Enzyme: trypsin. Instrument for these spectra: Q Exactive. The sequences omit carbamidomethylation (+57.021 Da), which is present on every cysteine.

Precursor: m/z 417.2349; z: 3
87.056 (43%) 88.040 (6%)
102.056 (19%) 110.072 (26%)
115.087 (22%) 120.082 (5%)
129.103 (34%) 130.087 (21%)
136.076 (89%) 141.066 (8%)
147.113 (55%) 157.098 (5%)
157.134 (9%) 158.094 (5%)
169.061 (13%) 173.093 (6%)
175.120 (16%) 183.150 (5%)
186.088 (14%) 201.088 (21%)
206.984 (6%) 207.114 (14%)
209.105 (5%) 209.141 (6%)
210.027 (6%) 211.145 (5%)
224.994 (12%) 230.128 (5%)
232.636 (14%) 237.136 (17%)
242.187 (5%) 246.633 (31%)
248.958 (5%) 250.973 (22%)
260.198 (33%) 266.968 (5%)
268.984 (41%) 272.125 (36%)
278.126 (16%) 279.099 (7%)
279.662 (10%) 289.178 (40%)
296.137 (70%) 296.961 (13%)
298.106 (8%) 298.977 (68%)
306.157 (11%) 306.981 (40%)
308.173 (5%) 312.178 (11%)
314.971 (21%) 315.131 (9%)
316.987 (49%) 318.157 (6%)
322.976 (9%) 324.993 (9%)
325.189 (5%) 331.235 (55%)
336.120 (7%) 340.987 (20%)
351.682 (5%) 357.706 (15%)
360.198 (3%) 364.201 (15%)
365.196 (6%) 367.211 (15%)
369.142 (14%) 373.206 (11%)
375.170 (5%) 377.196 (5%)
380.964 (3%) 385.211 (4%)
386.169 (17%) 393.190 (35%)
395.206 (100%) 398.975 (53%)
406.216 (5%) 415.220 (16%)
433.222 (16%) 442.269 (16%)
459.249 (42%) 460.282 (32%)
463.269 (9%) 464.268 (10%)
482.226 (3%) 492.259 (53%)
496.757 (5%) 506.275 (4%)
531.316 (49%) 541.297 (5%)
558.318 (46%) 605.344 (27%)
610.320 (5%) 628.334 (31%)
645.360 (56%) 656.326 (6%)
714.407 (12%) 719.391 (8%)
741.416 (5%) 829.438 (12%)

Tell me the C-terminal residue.
K (lysine).

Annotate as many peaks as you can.
ion	m/z
y1	147.113
y2	260.198
y3	331.235
y4	460.282
y5	531.316
y6	645.360
b3	296.137
b4	395.206
b5	492.259
b5^2	246.633
b6	605.344
b7	719.391
b7^2	360.198
y1-H2O	129.103
y1-NH3	130.087
y2-H2O	242.187
y4-H2O	442.269
y6-NH3	628.334
y7-NH3	741.416
b2-H2O	141.066
b3-H2O	278.126
b4-H2O	377.196
b7-NH3^2	351.682
a4	367.211
a5	464.268
internal AEA	272.125
internal AHV	308.173
internal NAE	315.131
internal PLN	325.189
internal AEAL	385.211
internal NAEA	386.169
immonium N	87.056
immonium E	102.056
immonium H	110.072

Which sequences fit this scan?
SAHVPLNAEALK
Confidence: almost certain
Apparently also in the isolation window: EGAYDGVVFHR (3+, m/z 417.20): y1 175.120, y2 312.178, y3 459.249, y4 558.318, y6 714.407, y7 829.438